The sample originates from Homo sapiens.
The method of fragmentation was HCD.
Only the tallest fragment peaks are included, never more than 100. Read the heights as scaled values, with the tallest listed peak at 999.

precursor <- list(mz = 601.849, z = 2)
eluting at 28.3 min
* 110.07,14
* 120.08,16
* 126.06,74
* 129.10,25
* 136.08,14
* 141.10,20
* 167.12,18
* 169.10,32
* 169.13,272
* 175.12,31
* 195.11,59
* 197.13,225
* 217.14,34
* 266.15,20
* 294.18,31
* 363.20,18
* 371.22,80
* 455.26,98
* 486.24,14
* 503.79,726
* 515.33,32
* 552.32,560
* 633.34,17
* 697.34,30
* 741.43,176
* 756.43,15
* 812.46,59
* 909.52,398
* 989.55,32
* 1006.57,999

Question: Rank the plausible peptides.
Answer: VPPPAPEVQIR, near certain, 99%

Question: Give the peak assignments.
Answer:
ion	m/z
y1	175.12
y4	515.33
y6	741.43
y6(2+)	371.22
y7	812.46
y8	909.52
y8(2+)	455.26
y9	1006.57
y9(2+)	503.79
y10(2+)	552.32
b2	197.13
b3	294.18
y9-17	989.55
a2	169.13
PA-28 internal	141.10
PP-28 internal	167.12
PA internal	169.10
PP internal	195.11
PPA internal	266.15
PPPA internal	363.20